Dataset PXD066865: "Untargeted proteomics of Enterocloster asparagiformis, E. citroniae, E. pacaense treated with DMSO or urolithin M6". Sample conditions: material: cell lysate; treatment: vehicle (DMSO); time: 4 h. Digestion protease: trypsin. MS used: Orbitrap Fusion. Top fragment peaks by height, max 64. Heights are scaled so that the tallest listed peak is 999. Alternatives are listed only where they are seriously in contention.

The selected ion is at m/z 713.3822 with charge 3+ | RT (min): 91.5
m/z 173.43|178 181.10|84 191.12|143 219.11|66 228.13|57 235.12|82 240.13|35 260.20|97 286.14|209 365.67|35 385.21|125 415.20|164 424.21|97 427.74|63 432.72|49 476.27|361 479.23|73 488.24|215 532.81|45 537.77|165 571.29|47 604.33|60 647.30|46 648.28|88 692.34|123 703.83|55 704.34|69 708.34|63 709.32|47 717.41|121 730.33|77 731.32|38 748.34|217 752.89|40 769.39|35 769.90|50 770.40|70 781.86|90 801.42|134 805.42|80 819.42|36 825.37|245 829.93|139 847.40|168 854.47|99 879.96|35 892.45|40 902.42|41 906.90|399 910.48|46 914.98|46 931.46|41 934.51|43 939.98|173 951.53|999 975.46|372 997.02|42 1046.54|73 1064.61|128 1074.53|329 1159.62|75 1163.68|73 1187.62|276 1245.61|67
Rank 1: RGDFGGGTVQVIPHITNEIK, 0.99
Modifications: none
Molecular formula: C94H152N28O29
Intensity explained: 62%
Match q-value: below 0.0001
What each peak is:
* 260.20 = y2
* 604.33 = y5
* 717.41 = y6
* 854.47 = y7
* 427.74 = y7^2+
* 951.53 = y8
* 476.27 = y8^2+
* 1064.61 = y9
* 532.81 = y9^2+
* 1163.68 = y10
* 748.34 = b8
* 847.40 = b9
* 424.21 = b9^2+
* 975.46 = b10
* 488.24 = b10^2+
* 1074.53 = b11
* 537.77 = b11^2+
* 1187.62 = b12
* 939.98 = b18^2+
* 934.51 = y8-17
* 730.33 = b8-18
* 365.67 = b8-18^2+
* 415.20 = b9-18^2+
* 479.23 = b10-18^2+
* 931.46 = b18-17^2+
* 1046.54 = a11
* 1159.62 = a12
* 228.13 = internal VQ
* 235.12 = internal PH
* 692.34 = internal PHITNE